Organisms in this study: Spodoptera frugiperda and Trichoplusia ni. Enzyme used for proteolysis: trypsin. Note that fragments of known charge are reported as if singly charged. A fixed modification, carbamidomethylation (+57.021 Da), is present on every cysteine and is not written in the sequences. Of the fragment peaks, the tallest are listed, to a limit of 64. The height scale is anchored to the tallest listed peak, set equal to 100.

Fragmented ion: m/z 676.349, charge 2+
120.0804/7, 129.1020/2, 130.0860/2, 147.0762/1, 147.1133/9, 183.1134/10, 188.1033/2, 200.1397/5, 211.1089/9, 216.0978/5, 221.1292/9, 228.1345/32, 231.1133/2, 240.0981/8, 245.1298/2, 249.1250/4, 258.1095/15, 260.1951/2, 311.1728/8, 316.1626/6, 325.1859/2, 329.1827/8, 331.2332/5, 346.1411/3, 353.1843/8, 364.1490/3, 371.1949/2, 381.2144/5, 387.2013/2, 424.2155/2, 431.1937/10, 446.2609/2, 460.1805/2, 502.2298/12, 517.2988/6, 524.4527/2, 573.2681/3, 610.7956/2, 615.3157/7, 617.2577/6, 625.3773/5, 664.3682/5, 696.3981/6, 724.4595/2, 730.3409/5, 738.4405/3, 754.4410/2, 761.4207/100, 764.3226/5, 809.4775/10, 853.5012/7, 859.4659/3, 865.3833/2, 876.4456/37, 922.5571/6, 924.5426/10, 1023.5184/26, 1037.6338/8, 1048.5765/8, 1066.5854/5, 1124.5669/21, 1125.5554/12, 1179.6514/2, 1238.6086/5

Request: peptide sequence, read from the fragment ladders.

The precursor, m/z 676.349 with charge state 2+, has neutral mass 1350.683 Da.

With water plus a proton (19.018) as the starting point, the y ladder from the C-terminus reads:
y1 147.1133: +128.0955 = K
y2 260.1951: +113.0818 = L/I
y3 331.2332: +71.0381 = A
y4 446.2609: +115.0277 = D
y5 517.2988: +71.0379 = A
y6 664.3682: +147.0694 = F
y7 761.4207: +97.0525 = P
y8 876.4456: +115.0249 = D
y9 1023.5184: +147.0728 = F
y10 1124.5669: +101.0485 = T
y11 1238.6086: +114.0417 = N
The whole peptide (MH+) lies 113.08 above the last y ion, matching L/I

With a proton (1.007) as the starting point, the b ladder from the N-terminus reads:
b2 228.1345: +227.1272 = possibly A + R, or L/I + N, or Q + V
b3 329.1827: +101.0482 = T

The matching peptide is LNTFDPFADAIK; 1350.682 Da is its calculated mass. The mass differences alone cannot distinguish L from I.

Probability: 99%
Peaks accounted for:
m/z 761.4207: y7
m/z 876.4456: y8
m/z 228.1345: b2
m/z 1023.5184: y9
m/z 1124.5669: y10
m/z 258.1095: internal-ADA
m/z 502.2298: internal-PFADA
m/z 431.1937: internal-DPFA
m/z 221.1292: internal-TF-CO
m/z 147.1133: y1
m/z 211.1089: b2-NH3
m/z 311.1728: b3-H2O
m/z 329.1827: b3
m/z 615.3157: internal-PFADAI
m/z 120.0804: imm(F)
m/z 517.2988: y5
m/z 200.1397: a2
m/z 331.2332: y3
m/z 216.0978: internal-NT
m/z 664.3682: y6
m/z 1238.6086: y11
m/z 381.2144: y7(2+)
m/z 249.1250: internal-TF
m/z 364.1490: internal-TFD
m/z 346.1411: internal-TFD-H2O
m/z 573.2681: b5-H2O
m/z 188.1033: internal-NT-CO
m/z 446.2609: y4
m/z 129.1020: y1-H2O
m/z 245.1298: internal-PF
m/z 260.1951: y2
m/z 231.1133: internal-TF-H2O
m/z 371.1949: internal-ADAI
m/z 130.0860: y1-NH3